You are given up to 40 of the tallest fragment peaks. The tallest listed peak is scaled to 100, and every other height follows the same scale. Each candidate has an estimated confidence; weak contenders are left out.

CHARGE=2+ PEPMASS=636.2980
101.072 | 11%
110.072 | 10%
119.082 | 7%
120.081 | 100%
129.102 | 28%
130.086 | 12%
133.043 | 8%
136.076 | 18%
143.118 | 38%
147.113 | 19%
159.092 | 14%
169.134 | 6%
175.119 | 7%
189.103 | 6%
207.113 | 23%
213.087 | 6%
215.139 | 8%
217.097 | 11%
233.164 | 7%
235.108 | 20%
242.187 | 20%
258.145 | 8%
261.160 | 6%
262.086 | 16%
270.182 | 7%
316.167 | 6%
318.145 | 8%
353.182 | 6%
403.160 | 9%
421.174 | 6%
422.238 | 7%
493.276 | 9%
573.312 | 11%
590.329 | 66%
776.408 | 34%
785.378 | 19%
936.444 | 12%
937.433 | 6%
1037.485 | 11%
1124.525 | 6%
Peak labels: {"y1": 147.113, "y3": 422.238, "y4": 493.276, "y5": 590.329, "y6": 776.408, "y7": 936.444, "y8": 1037.485, "y9": 1124.525, "b2": 235.108, "y1-H2O": 129.102, "y1-NH3": 130.086, "y2-NH3": 258.145, "b2-H2O": 217.097, "b3-H2O": 318.145, "a2": 207.113, "internal TC[Carbamidomethyl]": 262.086, "internal PAF": 316.167, "immonium Q": 101.072, "immonium F": 120.081, "immonium C(cam)": 133.043, "immonium W": 159.092}
Shortlist:
#1 FSTC[Carbamidomethyl]WPAFQK, 99%
Modified residues: carbamidomethylation on C4 | Molecular formula: C60H82N14O15S | Calculated monoisotopic mass: 1270.5805 Da | Mass error: +0.8 ppm | Share of listed intensity explained: 68% | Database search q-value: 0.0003 | Protein match: Intraflagellar transport protein 22 homolog (NEMVEDRAFT_v1g167835, A7S8S6)

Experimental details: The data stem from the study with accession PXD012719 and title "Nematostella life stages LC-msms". Material from Nematostella vectensis was analysed. Protein cleavage by trypsin. Instrument | Q Exactive. These are deconvoluted peaks, so an ion of higher charge, the precursor included, can appear at its 1+ m/z.